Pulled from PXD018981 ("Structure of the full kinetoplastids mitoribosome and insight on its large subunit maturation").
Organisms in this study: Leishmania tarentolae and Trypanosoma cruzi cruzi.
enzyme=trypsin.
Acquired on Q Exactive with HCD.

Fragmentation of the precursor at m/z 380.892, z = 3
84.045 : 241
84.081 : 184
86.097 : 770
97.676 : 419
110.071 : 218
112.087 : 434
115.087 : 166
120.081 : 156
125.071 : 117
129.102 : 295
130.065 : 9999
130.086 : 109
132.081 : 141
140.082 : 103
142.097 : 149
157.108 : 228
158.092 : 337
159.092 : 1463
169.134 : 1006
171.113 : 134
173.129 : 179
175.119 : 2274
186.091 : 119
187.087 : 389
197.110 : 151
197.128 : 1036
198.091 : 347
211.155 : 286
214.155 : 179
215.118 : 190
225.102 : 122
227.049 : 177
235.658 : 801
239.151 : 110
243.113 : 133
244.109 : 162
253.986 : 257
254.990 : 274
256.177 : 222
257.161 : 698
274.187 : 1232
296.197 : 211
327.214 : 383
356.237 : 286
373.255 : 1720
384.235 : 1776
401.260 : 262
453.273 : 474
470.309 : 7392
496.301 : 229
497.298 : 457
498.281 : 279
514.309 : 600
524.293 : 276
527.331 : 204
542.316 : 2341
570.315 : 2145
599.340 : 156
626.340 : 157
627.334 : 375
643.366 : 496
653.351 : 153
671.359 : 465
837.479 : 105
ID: RVAGWTPVVR
Estimated confidence: almost certain, 99%
Modifications: none | Calculated monoisotopic mass: 1139.6564 Da | Share of listed intensity explained: 58% | Bonds covered: 8 of 9 | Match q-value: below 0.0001 | Residues whose order the peaks leave open: R1-V2
Peaks accounted for: y1 at 175.12 | y2 at 274.19 | y3 at 373.26 | y4 at 470.31 | y4^2 at 235.66 | b2 at 256.18 | b3 at 327.21 | b4 at 384.24 | b5 at 570.32 | b6 at 671.36 | y1-H2O at 157.11 | y1-NH3 at 158.09 | y2-NH3 at 257.16 | b2-NH3 at 239.15 | b2-NH3^2 at 120.08 | b6-H2O at 653.35 | a5 at 542.32 | a6 at 643.37 | int. PV-CO at 169.13 | int. VA at 171.11 | int. PV at 197.13 | int. GW at 244.11 | int. PVV at 296.20 | Imm-R-NH3 at 112.09 | Imm-W at 159.09